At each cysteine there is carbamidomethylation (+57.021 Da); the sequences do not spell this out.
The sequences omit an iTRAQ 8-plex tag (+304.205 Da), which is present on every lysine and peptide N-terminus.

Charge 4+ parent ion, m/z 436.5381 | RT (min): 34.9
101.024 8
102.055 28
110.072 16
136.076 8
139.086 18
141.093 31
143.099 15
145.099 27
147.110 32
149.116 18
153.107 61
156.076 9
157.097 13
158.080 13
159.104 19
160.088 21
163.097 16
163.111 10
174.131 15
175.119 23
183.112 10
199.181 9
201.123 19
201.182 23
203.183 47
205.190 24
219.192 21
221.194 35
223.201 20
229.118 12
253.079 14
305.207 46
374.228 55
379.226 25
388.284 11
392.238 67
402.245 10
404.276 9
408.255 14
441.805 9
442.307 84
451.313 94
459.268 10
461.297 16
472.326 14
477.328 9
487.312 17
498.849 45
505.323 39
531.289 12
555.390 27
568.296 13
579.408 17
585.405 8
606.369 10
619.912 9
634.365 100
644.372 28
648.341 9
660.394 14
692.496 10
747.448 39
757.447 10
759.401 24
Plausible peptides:
1. LSELIKK [85%]
PTMs: only the fixed ones
Chemical formula: C59[13C]21H143N18[15N]3O20
Calculated monoisotopic mass: 1742.1434 Da
Precursor error: -11.5 ppm
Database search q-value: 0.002
Protein match: Uncharacterized protein (C7M84_008032, A0A3R7P2E9)
Position in protein: 522-528
Species: Penaeus vannamei
Residues whose order the peaks leave open: L1-S2
Peak annotations: 451.31 y1, 442.31 y2^2, 498.85 y3^2, 555.39 y4^2, 619.91 y5^2, 505.32 b2, 634.37 b3, 747.45 b4, 487.31 b2-H2O, 477.33 a2, 606.37 a3, 102.06 imm E, 305.21 cleaved tag

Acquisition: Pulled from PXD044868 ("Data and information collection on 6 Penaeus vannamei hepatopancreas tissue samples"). The origin of the sample is Penaeus vannamei. Recorded for this sample: material: hepatopancreas; treatment: white spot syndrome virus infection; time: 12 h post infection. The protease used was trypsin. Instrument | Q Exactive HF.